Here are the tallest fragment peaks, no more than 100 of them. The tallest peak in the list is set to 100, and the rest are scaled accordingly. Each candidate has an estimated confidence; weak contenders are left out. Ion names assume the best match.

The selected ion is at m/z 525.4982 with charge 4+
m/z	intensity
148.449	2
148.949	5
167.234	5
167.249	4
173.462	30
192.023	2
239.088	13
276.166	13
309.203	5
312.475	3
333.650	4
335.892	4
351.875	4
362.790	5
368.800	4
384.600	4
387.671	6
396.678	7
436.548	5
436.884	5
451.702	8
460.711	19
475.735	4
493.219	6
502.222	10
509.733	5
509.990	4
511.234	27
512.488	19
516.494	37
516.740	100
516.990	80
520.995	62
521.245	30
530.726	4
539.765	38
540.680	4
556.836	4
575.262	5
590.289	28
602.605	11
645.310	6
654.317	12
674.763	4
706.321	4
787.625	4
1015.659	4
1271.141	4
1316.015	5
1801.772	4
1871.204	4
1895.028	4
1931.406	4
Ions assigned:
276.166: y(2)
475.735: y(9)^2+
539.765: y(11)^2+
590.289: y(12)^2+
654.317: y(13)^2+
436.548: y(13)^3+
396.678: b(8)^2+
460.711: b(9)^2+
511.234: b(10)^2+
575.262: b(12)^2+
645.310: y(13)-18^2+
387.671: b(8)-18^2+
451.702: b(9)-18^2+
502.222: b(10)-18^2+
520.995: prec-18^4+
521.245: prec-17^4+
436.884: y(13)^3+ M+1
Best candidate: SRTGSESSQTGASATSGRN[+0.9840]TR
Confidence: very likely
Elemental formula: C78H135N31O37 | Precursor mass error: +0.1 ppm | Matched intensity: 41% | Bond coverage: 5 of 20 | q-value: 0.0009 | Source protein: Eukaryotic translation initiation factor 4B (Eif4b, Q8BGD9) | Organism: Mus musculus | Measured neutral mass: 2097.964 Da

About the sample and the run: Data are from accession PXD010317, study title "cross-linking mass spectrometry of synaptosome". Sample origin: Mus musculus. Digestion was done with trypsin. MS2 spectra: CID, acquired on LTQ Orbitrap Elite.